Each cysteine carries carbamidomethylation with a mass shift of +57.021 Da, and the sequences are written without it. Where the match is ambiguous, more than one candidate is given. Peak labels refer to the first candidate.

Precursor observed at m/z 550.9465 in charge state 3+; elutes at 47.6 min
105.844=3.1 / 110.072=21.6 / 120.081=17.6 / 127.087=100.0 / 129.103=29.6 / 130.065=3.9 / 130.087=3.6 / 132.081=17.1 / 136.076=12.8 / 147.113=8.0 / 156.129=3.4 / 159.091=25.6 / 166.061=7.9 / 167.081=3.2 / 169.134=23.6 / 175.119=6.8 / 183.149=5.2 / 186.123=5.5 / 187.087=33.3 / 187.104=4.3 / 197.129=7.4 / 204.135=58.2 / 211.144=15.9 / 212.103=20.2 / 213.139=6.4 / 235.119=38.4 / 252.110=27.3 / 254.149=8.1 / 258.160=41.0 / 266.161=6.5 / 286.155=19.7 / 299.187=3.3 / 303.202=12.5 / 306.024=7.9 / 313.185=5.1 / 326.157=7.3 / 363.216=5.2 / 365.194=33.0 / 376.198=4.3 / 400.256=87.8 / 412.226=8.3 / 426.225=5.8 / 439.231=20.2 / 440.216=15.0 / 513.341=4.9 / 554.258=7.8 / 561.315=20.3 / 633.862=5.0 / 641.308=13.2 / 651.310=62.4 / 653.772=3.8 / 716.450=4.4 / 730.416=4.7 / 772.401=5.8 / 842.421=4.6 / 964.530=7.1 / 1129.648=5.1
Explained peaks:
175.119  y1
439.231  y3
554.258  y4
651.310  y5
326.157  y5++
440.216  y7++
252.110  b2
365.194  b3
561.315  b5
110.072  imm. H
136.076  imm. Y
Suggested sequence: NHLPVPNLDPDTYR [confident, 99%]
Mods: none | Chemical formula: C73H111N21O23 | Calculated mass: 1649.8162 Da | Explained intensity: 25% | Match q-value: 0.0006 | From protein: Sulfite oxidase, mitochondrial (SUOX, P51687) | Protein positions: 218-231 | Taxon: Homo sapiens | Precursor neutral mass: 1649.818 Da

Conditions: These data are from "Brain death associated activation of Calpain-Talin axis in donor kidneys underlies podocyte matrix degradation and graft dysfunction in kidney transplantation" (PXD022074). organism=Homo sapiens. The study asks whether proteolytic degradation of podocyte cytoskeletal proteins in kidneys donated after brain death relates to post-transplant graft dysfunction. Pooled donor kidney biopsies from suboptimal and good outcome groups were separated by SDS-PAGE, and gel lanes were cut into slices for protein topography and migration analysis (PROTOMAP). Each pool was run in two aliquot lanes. Recorded for this sample: run type: fraction series; material: kidney cortex biopsy, pooled; fraction: gel slice 12. Digestion: trypsin. Acquired on Q Exactive HF.